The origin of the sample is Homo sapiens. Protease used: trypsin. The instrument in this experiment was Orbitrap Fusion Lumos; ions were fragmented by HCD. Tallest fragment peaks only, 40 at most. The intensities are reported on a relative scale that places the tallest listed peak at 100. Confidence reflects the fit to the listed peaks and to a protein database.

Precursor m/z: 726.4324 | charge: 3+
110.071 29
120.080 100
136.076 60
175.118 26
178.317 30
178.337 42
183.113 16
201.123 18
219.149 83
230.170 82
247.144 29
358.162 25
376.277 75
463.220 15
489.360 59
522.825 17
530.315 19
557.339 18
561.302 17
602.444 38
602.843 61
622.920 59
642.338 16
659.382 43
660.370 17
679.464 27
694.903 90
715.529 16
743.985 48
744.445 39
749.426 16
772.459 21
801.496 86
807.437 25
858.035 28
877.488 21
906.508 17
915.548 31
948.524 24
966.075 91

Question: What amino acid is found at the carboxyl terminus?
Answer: K = lysine.

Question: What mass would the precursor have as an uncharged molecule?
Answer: M = (m/z − 1.00728) × 3 = 2176.275 Da.

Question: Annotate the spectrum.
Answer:
- imm(F), 120.080
- y13++, 966.075
- y10++, 801.496
- a2, 219.149
- intact tag, 230.170
- y1, 376.277
- y2, 489.360
- y7++, 622.920
- y9++, 743.985
- y3, 602.444
- y12++, 915.548
- b2, 247.144
- y11++, 858.035
- y8++, 679.464
- IDE internal, 358.162
- GK(tmt)D internal, 530.315
- VT internal, 201.123
- y4, 715.529
- VT-H2O internal, 183.113
- b4, 463.220

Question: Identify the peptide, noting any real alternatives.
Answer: FVTDIDELGK(tmt)DLLLK(tmt) (prob. 99%)